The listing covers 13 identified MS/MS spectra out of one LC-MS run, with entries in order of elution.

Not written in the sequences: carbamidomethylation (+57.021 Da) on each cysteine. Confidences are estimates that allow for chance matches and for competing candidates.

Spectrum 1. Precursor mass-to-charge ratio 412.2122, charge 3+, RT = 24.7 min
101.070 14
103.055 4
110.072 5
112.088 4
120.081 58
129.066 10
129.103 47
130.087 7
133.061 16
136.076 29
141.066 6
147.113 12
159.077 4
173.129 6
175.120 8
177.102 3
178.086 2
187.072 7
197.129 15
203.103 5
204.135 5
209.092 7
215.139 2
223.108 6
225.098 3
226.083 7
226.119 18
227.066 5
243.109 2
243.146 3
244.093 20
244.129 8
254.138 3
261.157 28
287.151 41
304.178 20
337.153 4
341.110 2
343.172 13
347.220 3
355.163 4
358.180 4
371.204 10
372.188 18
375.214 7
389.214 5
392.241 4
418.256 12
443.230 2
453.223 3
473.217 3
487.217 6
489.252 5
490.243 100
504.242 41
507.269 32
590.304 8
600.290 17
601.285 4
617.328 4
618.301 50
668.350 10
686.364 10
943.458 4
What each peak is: 147.11 (y1 +K); 261.16 (y2 +N); 389.21 (y3 +Q); 504.24 (y4 +D); 617.33 (y5 +I); 304.18 (b2 +FR); 375.21 (b3 +A); 490.24 (b4 +D); 618.30 (b5 +Q); 129.10 (y1-H2O); 130.09 (y1-NH3); 243.15 (y2-H2O); 244.13 (y2-NH3); 371.20 (y3-H2O); 372.19 (y3-NH3); 487.22 (y4-NH3); 287.15 (b2-NH3); 473.22 (b4-NH3); 600.29 (b5-H2O); 347.22 (a3); 590.30 (a5); 159.08 (internal AD-CO); 187.07 (internal AD); 243.11 (internal QN); 244.09 (internal DQ); 343.17 (internal RAD); 101.07 (immonium Q); 112.09 (immonium R-NH3); 120.08 (immonium F)
Rank 1: FRADQIDQNK - 99%
Formula: C52H83N17O18; Share of listed intensity explained: 68%

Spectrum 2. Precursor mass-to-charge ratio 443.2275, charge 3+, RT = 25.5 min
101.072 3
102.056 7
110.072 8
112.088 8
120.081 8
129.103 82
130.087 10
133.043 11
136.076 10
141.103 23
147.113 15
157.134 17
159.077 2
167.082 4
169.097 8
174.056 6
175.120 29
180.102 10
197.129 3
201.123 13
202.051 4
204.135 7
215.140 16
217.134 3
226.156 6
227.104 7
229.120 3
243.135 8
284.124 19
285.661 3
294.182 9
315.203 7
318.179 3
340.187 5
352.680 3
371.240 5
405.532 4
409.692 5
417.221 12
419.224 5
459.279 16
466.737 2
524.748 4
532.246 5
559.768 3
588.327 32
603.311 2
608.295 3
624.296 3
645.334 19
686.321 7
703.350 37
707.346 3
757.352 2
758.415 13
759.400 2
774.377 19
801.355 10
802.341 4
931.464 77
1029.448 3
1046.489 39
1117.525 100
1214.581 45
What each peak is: 175.12 (y1 +R); 459.28 (y3 +QR); 588.33 (y4 +E); 703.35 (y5 +D); 409.69 (y6^2+ +D); 931.46 (y7 +I); 1046.49 (y8 +D); 1117.53 (y9 +A); 1214.58 (y10 +P); 405.53 (y10^3+); 285.66 (y4-H2O^2+); 686.32 (y5-NH3); 801.36 (y6-NH3); 141.10 (internal PA-CO); 169.10 (internal PA); 201.12 (internal DI-CO); 229.12 (internal DI); 284.12 (internal PAD); 101.07 (immonium Q); 102.06 (immonium E); 112.09 (immonium R-NH3)
Rank 1: IPADIDDEQRR - 99%
Formula: C54H90N18O21; Share of listed intensity explained: 57%

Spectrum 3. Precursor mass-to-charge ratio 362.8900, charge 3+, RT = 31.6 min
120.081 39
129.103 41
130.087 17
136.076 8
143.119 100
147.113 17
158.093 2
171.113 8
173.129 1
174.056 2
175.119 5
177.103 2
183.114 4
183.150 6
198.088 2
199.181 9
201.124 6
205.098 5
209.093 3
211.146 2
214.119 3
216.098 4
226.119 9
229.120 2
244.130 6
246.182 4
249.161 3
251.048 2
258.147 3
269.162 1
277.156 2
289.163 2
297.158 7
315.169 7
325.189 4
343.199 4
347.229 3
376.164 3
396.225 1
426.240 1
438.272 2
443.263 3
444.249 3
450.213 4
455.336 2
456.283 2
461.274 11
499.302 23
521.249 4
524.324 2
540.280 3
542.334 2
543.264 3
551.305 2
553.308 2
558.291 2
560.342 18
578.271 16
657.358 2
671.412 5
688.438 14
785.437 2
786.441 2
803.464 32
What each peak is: 147.11 (y1 +K); 246.18 (y2 +V); 347.23 (y3 +T); 461.27 (y4 +N); 560.34 (y5 +V); 688.44 (y6 +K); 803.46 (y7 +D); 171.11 (b2 +GI); 129.10 (y1-H2O); 130.09 (y1-NH3); 443.26 (y4-H2O); 444.25 (y4-NH3); 542.33 (y5-H2O); 671.41 (y6-NH3); 786.44 (y7-NH3); 143.12 (a2); 173.13 (internal TV-CO); 183.11 (internal TV-H2O); 198.09 (internal NT-H2O); 201.12 (internal TV); 214.12 (internal VN); 216.10 (internal NT); 229.12 (internal ID); 244.13 (internal DK); 297.16 (internal VNT-H2O); 315.17 (internal VNT); 343.20 (internal DKV); 456.28 (internal IDKV)
Rank 1: GIIDKVNTVK - 99%
Formula: C48H87N13O15; Share of listed intensity explained: 64%

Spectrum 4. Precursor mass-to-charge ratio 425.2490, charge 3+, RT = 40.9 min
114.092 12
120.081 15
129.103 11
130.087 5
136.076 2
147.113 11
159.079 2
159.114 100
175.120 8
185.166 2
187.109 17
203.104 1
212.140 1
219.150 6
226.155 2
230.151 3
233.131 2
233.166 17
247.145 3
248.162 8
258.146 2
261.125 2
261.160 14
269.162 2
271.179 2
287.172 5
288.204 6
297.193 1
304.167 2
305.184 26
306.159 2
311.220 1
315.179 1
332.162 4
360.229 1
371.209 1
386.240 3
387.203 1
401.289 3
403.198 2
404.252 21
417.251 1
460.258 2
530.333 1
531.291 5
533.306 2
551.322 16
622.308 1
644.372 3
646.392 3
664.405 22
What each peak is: 175.12 (y1 +R); 288.20 (y2 +L); 401.29 (y3 +I); 530.33 (y4 +E); 644.37 (y5 +N); 226.16 (b2 +KP); 460.26 (b4 +YA); 531.29 (b5 +A); 271.18 (y2-NH3); 371.21 (b3-H2O); 136.08 (immonium Y)
Rank 1: KPYAAVNEILR - 90%
Formula: C58H96N16O16; Share of listed intensity explained: 9%

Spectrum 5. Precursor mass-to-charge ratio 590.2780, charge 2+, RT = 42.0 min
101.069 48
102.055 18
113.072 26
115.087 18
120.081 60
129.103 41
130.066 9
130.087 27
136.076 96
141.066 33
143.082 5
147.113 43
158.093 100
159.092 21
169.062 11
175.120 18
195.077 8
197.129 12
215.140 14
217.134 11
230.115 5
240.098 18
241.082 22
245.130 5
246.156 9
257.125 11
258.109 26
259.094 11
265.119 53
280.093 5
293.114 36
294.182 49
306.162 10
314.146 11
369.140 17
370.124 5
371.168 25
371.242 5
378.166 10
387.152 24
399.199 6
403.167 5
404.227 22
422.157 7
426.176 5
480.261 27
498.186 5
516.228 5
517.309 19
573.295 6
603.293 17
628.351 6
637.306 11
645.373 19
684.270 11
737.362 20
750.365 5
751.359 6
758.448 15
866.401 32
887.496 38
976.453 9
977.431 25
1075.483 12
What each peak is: 147.11 (y1 +K); 294.18 (y2 +F); 480.26 (y3 +W); 737.36 (y5 +EQ); 866.40 (y6 +E); 314.15 (b3 +NAQ); 129.10 (y1-H2O); 130.09 (y1-NH3); 976.45 (y7-H2O); 977.43 (y7-NH3); 169.06 (b2-NH3); 158.09 (a2); 369.14 (internal QEE-H2O); 387.15 (internal QEE); 101.07 (immonium Q); 102.06 (immonium E); 120.08 (immonium F); 159.09 (immonium W)
Rank 1: NAQEEQWFK - 99%
Formula: C53H74N14O17; Share of listed intensity explained: 44%

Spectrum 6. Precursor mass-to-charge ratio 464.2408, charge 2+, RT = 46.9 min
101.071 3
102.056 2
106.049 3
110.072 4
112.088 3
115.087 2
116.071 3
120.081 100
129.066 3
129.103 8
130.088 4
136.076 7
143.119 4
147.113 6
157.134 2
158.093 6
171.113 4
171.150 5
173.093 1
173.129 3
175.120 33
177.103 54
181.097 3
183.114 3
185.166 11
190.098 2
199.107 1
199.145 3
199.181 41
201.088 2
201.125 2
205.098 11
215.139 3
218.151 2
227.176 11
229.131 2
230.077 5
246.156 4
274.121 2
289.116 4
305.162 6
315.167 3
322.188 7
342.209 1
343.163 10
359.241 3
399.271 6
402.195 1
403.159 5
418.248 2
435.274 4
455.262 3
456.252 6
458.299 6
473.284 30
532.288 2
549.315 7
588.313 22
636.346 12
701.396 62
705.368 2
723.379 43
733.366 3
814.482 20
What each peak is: 175.12 (y1 +R); 322.19 (y2 +F); 435.27 (y3 +L); 549.32 (y4 +N); 636.35 (y5 +S); 723.38 (y6 +S); 205.10 (b2 +GF); 158.09 (y1-NH3); 305.16 (y2-NH3); 418.25 (y3-NH3); 532.29 (y4-NH3); 705.37 (y6-H2O); 274.12 (b3-H2O); 177.10 (a2); 289.12 (internal SSN); 315.17 (internal SNL); 112.09 (immonium R-NH3); 120.08 (immonium F)
Rank 1: GFSSNLFR - 99%
Formula: C42H62N12O12; Share of listed intensity explained: 47%
Likely co-fragmented peptide: ILLDNIAR, 2+, precursor 464.29. Ions: 227.18 (b2); 246.16 (y2); 359.24 (y3); 473.28 (y4); 588.31 (y5); 701.40 (y6); 814.48 (y7)

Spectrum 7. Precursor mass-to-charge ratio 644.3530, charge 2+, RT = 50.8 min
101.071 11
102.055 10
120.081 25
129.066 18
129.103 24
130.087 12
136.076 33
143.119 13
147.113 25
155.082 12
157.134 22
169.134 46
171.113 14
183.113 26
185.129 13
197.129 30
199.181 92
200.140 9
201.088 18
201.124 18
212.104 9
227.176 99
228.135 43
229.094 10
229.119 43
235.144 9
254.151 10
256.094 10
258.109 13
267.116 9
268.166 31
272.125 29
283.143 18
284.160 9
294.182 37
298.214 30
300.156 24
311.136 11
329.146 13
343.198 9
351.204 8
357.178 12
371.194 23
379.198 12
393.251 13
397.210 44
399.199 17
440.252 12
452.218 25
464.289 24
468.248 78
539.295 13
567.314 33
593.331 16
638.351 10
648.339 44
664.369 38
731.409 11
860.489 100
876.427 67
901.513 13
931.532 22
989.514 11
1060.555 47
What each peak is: 147.11 (y1 +K); 294.18 (y2 +F); 393.25 (y3 +V); 464.29 (y4 +A); 593.33 (y5 +E); 664.37 (y6 +A); 860.49 (y8 +PV); 931.53 (y9 +A); 129.07 (b2 +GA); 228.14 (b3 +V); 357.18 (b4 +E); 129.10 (y1-H2O); 130.09 (y1-NH3); 101.07 (a2); 200.14 (a3); 268.17 (internal APV); 272.13 (internal AEA); 300.16 (internal AVE); 371.19 (internal AVEA); 397.21 (internal VEAP); 468.25 (internal PVAEA); 567.31 (internal PVAEAV); 102.06 (immonium E); 120.08 (immonium F)
Rank 1: GAVEAPVAEAVFK - 99%
Formula: C59H94N14O18; Share of listed intensity explained: 43%
Likely co-fragmented peptide: ILALGGNPVSSMK, 2+, precursor 643.86. Ions: 227.18 (b2); 298.21 (b3); 452.22 (y4); 648.34 (y6); 876.43 (y9); 989.51 (y10); 1060.56 (y11)

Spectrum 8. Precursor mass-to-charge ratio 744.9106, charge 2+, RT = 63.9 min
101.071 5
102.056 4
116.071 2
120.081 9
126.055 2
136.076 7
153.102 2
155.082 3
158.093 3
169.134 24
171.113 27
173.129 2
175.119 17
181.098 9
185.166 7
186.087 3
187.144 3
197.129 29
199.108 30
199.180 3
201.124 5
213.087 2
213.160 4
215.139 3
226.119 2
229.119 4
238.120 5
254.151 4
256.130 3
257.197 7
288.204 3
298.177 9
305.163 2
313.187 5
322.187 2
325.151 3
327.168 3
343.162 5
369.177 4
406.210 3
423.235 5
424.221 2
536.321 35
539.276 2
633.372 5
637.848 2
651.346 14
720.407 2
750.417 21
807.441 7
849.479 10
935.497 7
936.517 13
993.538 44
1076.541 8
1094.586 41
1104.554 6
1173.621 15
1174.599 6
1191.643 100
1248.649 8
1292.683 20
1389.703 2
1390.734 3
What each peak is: 175.12 (y1 +R); 322.19 (y2 +F); 423.24 (y3 +T); 536.32 (y4 +L); 651.35 (y5 +D); 750.42 (y6 +V); 849.48 (y7 +V); 936.52 (y8 +S); 993.54 (y9 +G); 1094.59 (y10 +T); 1191.64 (y11 +P); 1292.68 (y12 +T); 197.13 (b2 +VP); 298.18 (b3 +T); 158.09 (y1-NH3); 305.16 (y2-NH3); 406.21 (y3-NH3); 1173.62 (y11-H2O); 637.85 (y12-H2O^2+); 169.13 (a2); 171.11 (internal PT-CO); 181.10 (internal PT-H2O); 187.14 (internal LT-CO); 199.11 (internal PT); 201.12 (internal DL-CO); 215.14 (internal LT); 229.12 (internal DL); 238.12 (internal PTG-H2O); 256.13 (internal PTG); 343.16 (internal PTGS); 120.08 (immonium F)
Rank 1: VPTPTGSVVDLTFR - 99%
Formula: C67H109N17O21; Share of listed intensity explained: 79%

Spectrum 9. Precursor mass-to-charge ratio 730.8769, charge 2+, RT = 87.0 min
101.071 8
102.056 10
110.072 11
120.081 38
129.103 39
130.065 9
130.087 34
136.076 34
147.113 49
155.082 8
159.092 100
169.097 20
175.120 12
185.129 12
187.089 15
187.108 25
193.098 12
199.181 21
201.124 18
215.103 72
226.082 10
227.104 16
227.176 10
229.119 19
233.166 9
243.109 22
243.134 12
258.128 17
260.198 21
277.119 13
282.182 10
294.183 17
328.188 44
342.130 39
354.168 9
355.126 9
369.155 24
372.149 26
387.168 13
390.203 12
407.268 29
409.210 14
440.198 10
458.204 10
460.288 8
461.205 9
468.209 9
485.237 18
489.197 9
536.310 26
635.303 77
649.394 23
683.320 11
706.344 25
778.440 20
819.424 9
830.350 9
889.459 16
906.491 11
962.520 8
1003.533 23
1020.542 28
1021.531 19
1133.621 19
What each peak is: 147.11 (y1 +K); 294.18 (y2 +F); 409.21 (y3 +D); 635.30 (y5 +PE); 706.34 (y6 +A); 819.42 (y7 +L); 387.17 (b3 +EAW); 458.20 (b4 +A); 129.10 (y1-H2O); 130.09 (y1-NH3); 369.16 (b3-H2O); 440.20 (b4-H2O); 102.06 (a1); 282.18 (internal LAP); 342.13 (internal PED); 489.20 (internal PEDF); 120.08 (immonium F); 159.09 (immonium W)
Rank 1: EAWALALAPEDFK - 99%
Formula: C69H101N15O20; Share of listed intensity explained: 39%
Likely co-fragmented peptide: VDLLNQEIEFLK, 2+, precursor 730.91. Ions: 215.10 (b2); 260.20 (y2); 328.19 (b3); 407.27 (y3); 536.31 (y4); 649.39 (y5); 778.44 (y6); 906.49 (y7); 1020.54 (y8); 1133.62 (y9)

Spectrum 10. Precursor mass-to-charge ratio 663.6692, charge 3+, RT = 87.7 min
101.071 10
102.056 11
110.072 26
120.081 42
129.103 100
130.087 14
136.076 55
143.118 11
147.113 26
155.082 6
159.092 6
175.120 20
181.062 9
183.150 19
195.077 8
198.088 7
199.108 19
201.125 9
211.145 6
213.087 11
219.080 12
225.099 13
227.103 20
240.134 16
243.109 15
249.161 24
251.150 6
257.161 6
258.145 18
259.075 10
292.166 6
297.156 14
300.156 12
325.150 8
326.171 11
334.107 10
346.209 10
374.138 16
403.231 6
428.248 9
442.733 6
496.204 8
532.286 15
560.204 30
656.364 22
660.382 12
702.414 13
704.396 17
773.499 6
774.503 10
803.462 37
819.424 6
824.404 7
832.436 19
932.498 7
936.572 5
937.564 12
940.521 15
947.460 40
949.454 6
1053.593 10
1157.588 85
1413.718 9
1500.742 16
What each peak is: 175.12 (y1 +R); 403.23 (y3 +LD); 702.41 (y6 +SIV); 803.46 (y7 +T); 940.52 (y8 +H); 1053.59 (y9 +L); 1413.72 (y13); 1500.74 (y14 +S); 824.40 (y15^2+ +F); 243.11 (b2 +QN); 225.10 (b2-H2O); 325.15 (b3-NH3); 101.07 (a1); 110.07 (immonium H); 120.08 (immonium F)
Rank 1: QNVFSGMGDLHTSIVLDR - 99%
Formula: C85H137N25O28S; Share of listed intensity explained: 23%
Likely co-fragmented peptide: LYKEGLLDPEM(ox)ADPIDGDKWAQK, 4+, precursor 662.83. Ions: 147.11 (y1); 346.21 (y3); 532.29 (y4); 660.38 (y5); 704.40 (b6); 832.44 (y7); 947.46 (y8); 1157.59 (y10)

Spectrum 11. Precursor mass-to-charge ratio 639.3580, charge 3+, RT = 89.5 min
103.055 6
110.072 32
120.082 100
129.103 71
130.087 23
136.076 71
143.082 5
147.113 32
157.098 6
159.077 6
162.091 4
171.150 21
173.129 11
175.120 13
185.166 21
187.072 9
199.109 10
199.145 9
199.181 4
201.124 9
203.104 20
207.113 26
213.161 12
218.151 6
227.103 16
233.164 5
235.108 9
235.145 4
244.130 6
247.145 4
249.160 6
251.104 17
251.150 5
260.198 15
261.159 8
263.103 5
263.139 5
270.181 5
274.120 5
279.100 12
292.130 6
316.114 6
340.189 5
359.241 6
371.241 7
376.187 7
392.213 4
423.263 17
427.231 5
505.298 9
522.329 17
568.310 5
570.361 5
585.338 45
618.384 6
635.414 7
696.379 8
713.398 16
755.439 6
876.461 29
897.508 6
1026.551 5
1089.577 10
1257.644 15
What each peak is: 175.12 (y1 +R); 359.24 (y3 +IA); 585.34 (y5 +PE); 713.40 (y6 +Q); 876.46 (y7 +Y); 1089.58 (y9 +NV); 213.16 (b2 +VI); 568.31 (y5-NH3); 185.17 (a2); 340.19 (internal PEI); 136.08 (immonium Y)
Rank 1: VISLSDVLNVYQPEIAR - 90%
Formula: C86H142N22O27; Share of listed intensity explained: 26%
Likely co-fragmented peptide: KYDYSPEFEHLLSSAK, 3+, precursor 638.65. Ions: 147.11 (y1); 218.15 (y2); 392.21 (y4); 505.30 (y5); 618.38 (y6); 755.44 (y7)

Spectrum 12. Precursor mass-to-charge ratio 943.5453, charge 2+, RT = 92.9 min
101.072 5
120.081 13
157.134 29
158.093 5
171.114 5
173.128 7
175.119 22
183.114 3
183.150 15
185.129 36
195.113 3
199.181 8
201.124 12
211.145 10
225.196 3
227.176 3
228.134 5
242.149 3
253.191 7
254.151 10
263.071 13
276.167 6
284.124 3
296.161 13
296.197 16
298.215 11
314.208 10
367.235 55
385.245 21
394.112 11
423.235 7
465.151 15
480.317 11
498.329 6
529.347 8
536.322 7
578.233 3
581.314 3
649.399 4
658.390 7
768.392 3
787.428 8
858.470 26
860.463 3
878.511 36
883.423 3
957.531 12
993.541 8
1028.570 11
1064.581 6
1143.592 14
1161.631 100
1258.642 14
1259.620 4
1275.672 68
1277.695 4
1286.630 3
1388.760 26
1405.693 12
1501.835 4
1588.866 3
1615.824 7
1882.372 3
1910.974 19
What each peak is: 175.12 (y1 +R); 276.17 (y2 +T); 423.24 (y3 +F); 536.32 (y4 +L); 649.40 (y5 +L); 878.51 (y7 +QT); 993.54 (y8 +D); 1064.58 (y9 +A); 1161.63 (y10 +P); 581.31 (y10^2+); 1275.67 (y11 +N); 1388.76 (y12 +I); 1501.84 (y13 +L); 1588.87 (y14 +S); 185.13 (b2 +AI); 298.22 (b3 +L); 385.25 (b4 +S); 498.33 (b5 +L); 158.09 (y1-NH3); 1258.64 (y11-NH3); 367.24 (b4-H2O); 480.32 (b5-H2O); 157.13 (a2); 173.13 (internal LS-CO); 183.11 (internal LS-H2O); 199.18 (internal IL-CO); 201.12 (internal LS); 227.18 (internal IL); 228.13 (internal IN); 284.12 (internal PAD); 296.20 (internal ILS-H2O); 314.21 (internal ILS); 101.07 (immonium Q); 120.08 (immonium F)
Rank 1: AILSLINPADQTLLFTR - 99%
Formula: C86H144N22O25; Share of listed intensity explained: 69%
Likely co-fragmented peptide: M(ox)DMAIQPIPPTPLFDDAVAEEAGILR, 3+, precursor 942.81. Ions: 263.07 (b2); 394.11 (b3); 465.15 (b4); 529.35 (y5); 578.23 (b5); 658.39 (y6); 787.43 (y7); 858.47 (y8); 1028.57 (y10); 1405.69 (y13)

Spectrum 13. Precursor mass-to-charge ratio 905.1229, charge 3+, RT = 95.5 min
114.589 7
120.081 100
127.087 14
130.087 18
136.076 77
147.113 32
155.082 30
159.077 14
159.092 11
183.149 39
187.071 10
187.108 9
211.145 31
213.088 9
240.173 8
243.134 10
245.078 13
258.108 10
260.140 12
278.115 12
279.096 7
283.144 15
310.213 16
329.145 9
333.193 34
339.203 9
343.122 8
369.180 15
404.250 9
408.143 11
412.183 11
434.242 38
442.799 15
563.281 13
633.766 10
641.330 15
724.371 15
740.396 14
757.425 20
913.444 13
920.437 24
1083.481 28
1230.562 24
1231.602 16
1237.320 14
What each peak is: 147.11 (y1 +K); 333.19 (y2 +W); 434.24 (y3 +T); 563.28 (y4 +E); 920.44 (y7 +DEL); 1230.56 (y9 +FY); 757.43 (b7); 130.09 (y1-NH3); 641.33 (b6-NH3); 740.40 (b7-NH3); 127.09 (internal GP-CO); 155.08 (internal GP); 159.08 (internal AS); 183.15 (internal PL-CO); 211.15 (internal PL); 243.13 (internal EL); 245.08 (internal DE); 278.12 (internal YN); 279.10 (internal YD); 310.21 (internal PLV); 339.20 (internal GPIA); 408.14 (internal YDE); 120.08 (immonium F); 136.08 (immonium Y); 159.09 (immonium W)
Rank 1: LGYNPLVGPIASSDVFYDELETWK - 90%
Formula: C127H185N27O39; Share of listed intensity explained: 72%

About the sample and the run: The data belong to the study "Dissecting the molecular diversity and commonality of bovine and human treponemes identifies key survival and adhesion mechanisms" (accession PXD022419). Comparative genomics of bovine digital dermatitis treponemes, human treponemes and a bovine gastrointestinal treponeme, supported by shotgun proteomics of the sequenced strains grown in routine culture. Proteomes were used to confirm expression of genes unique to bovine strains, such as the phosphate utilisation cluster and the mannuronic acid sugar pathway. Recorded for this sample: organism: Treponema sp. T19; material: cell pellet. Protease: trypsin. Run on Q Exactive.